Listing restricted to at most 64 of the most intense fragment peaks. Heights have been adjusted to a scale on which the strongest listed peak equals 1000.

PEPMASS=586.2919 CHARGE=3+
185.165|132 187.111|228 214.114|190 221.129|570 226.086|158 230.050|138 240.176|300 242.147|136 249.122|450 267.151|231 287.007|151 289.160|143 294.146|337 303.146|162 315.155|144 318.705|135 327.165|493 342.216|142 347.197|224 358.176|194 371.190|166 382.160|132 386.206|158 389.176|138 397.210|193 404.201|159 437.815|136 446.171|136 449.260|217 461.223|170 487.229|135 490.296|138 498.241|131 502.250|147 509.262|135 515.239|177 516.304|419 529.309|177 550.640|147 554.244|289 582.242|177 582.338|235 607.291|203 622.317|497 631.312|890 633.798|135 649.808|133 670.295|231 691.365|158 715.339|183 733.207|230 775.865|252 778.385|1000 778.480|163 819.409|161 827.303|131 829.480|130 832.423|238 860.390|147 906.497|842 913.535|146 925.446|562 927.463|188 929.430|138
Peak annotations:
mz,ion
631.312,y6
778.385,y7 +F
925.446,y8 +F
249.122,b2 +TF
832.423,b8
819.409,y15-H2O++
389.176,b4-H2O
715.339,b7-H2O
221.129,a2
327.165,int(PTQ)
Call: TFASPTQVFFDGANVR - medium
Observed mass: 1755.854 Da

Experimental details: Material from Rattus norvegicus was analysed. The sample: strain: Sprague-Dawley; material: liver tissue. Peptides were produced with trypsin as the protease. The mass spectrometer used for acquisition was impact II.